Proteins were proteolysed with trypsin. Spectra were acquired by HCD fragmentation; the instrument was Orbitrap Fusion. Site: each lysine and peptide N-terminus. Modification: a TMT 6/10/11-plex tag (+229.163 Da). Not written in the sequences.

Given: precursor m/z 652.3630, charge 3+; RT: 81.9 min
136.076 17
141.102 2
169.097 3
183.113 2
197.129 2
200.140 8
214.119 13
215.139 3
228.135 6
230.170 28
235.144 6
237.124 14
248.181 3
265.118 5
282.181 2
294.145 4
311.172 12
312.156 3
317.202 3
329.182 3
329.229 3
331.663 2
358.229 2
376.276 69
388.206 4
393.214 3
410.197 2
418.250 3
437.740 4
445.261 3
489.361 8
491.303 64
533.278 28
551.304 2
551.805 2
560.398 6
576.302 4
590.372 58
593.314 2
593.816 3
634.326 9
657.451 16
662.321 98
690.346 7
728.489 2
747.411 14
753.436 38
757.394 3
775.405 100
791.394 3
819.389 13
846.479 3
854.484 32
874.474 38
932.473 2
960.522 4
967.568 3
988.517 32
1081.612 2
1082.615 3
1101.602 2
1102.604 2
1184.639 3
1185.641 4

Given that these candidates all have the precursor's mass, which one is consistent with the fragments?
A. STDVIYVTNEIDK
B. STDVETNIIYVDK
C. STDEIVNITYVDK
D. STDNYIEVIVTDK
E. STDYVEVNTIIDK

Answer: C (STDEIVNITYVDK). In terms of matched b and y ions, the counts are 5 for A, 7 for B, 15 for C, 5 for D and 5 for E.

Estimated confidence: very high
Ions assigned: {"136.08": "imm(Y)", "197.13": "int(IT-18)", "200.14": "int(NI-28)", "214.12": "int(VN)", "215.14": "int(IT)", "228.14": "int(NI)", "230.17": "cleaved tag", "237.12": "int(TY-28)", "265.12": "int(TY)", "311.17": "int(NIT-18)", "317.20": "b1", "329.18": "int(NIT)", "376.28": "y1", "418.25": "b2", "491.30": "y2", "533.28": "b3", "590.37": "y3", "634.33": "a4", "662.32": "b4", "747.41": "a5", "753.44": "y4", "757.39": "b5-18", "775.41": "b5", "846.48": "a6", "854.48": "y5", "874.47": "b6", "960.52": "a7", "967.57": "y6", "988.52": "b7", "1081.61": "y7", "1082.62": "y7 iso1", "1101.60": "b8", "1102.60": "b8 iso1", "1184.64": "b9-18", "1185.64": "b9-18 iso1"}